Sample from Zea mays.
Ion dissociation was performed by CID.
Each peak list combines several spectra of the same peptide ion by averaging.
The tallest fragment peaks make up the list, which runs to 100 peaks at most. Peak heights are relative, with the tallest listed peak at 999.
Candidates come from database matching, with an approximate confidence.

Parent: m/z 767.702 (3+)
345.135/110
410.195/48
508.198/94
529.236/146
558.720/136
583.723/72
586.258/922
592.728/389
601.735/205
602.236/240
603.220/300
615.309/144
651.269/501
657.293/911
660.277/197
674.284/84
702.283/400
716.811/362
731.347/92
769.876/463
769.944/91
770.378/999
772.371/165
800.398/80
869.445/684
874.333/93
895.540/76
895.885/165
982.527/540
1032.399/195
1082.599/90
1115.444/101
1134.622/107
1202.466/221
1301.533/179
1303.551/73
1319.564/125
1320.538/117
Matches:
1. TQDEEVGDGTTSVIVLAGEMLH 0.99
Mods: none; Elemental formula: C96H157N25O38S; Share of listed intensity explained: 60%; Bonds covered: 11 of 21
Peak labels:
mz,ion
345.14,b_3
529.24,y_4
586.26,y_5
603.22,b_5
657.29,y_6
674.28,a_6
702.28,b_6
770.38,y_7
800.40,y_16²⁺
869.45,y_8
874.33,b_8
982.53,y_9
1032.40,b_10
1115.44,b_11-H2O
1202.47,b_12-H2O
1301.53,b_13-H2O